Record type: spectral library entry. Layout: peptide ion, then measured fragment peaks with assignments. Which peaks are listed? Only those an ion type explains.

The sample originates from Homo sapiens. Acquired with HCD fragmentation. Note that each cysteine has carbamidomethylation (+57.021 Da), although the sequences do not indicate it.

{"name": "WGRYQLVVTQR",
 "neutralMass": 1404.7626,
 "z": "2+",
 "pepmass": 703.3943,
 "mz_array": [112.087, 136.077, 158.093, 159.093, 175.120, 201.125, 212.104, 230.116, 242.150, 286.151, 292.130, 383.185, 387.199, 400.212, 404.228, 503.297, 581.843, 602.364, 694.390, 694.881, 715.449, 804.419, 843.515, 875.495, 903.488, 974.560, 1002.561, 1006.569, 1145.653, 1202.680, 1231.661],
 "intensity_array": [9, 13, 10, 49, 100, 11, 6, 13, 6, 11, 7, 28, 12, 32, 30, 34, 12, 36, 27, 38, 45, 36, 14, 36, 54, 31, 41, 62, 10, 30, 24],
 "ion": ["imm(R-NH3)", "imm(Y)", "y1-NH3", "imm(W)", "y1", "int(VT)", "int(TQ-H2O)", "int(TQ)", "int(QL)", "y2-NH3", "int(YQ)", "b3-NH3", "y3-NH3", "b3", "y3", "y4", "y9(2+)", "y5", "precursor-H2O(2+)", "precursor-NH3(2+)", "y6", "b6", "y7", "a7", "b7", "a8", "b8", "y8", "y9-NH3", "y10-NH3", "b10"]}
Estimated probability: 99%

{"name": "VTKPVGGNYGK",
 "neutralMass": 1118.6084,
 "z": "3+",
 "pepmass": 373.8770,
 "mz_array": [129.102, 130.086, 136.076, 147.113, 169.134, 173.129, 186.124, 197.128, 201.124, 204.134, 212.139, 229.093, 230.150, 254.150, 367.197, 392.158, 396.206, 425.213, 451.741, 460.254, 464.214, 481.241, 510.778, 538.263, 578.259, 588.279, 595.284, 694.352, 774.384, 791.405],
 "intensity_array": [75, 2, 6, 3, 13, 8, 3, 5, 3, 9, 10, 3, 24, 2, 7, 1, 33, 3, 2, 10, 2, 3, 8, 6, 3, 4, 41, 11, 6, 100],
 "ion": ["y1-H2O", "y1-NH3", "imm(Y)", "y1", "int(PV-CO)", "a2", "y2-H2O", "int(PV)", "b2", "y2", "int(TK-H2O)", "int(GGN)", "int(TK)", "int(PVG)", "y3", "int(GGNY)", "y8(2+)", "int(PVGGN)", "y9-NH3(2+)", "y9(2+)", "y4-NH3", "y4", "y10(2+)", "y5", "y6-NH3", "int(PVGGNY)", "y6", "y7", "y8-NH3", "y8"]}
Estimated probability: 99%